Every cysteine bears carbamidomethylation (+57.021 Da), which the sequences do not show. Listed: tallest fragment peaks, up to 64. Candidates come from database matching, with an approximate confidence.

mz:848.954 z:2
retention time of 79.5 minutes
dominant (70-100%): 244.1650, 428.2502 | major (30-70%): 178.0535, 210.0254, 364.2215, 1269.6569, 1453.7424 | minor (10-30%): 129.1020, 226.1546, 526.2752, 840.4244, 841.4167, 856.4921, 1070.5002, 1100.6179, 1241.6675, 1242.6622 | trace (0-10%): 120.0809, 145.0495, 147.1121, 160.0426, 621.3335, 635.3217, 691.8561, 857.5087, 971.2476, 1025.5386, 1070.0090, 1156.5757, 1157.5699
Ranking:
#1 RPSQKEDFPALP(+15.99)APK [weak, 40%]
Measured neutral mass: 1695.893 Da
Peak labels: 147.1121 y1 | 244.1650 y2 | 428.2502 y4 | 856.4921 y8 | 841.4167 b7 | 1156.5757 b10 | 1269.6569 b11 | 691.8561 b12^2+ | 1453.7424 b13 | 129.1020 y1-H2O | 226.1546 y2-H2O | 1241.6675 a11 | 120.0809 imm F | 1157.5699 b10 iso1 | 1242.6622 a11 iso1

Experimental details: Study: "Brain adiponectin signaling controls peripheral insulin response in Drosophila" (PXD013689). The biological material was derived from Drosophila melanogaster. Conditions of this sample: material: whole larvae lysate; extract: anti-Myc immunoprecipitation. The enzyme used for digestion was trypsin. MS used: Q Exactive.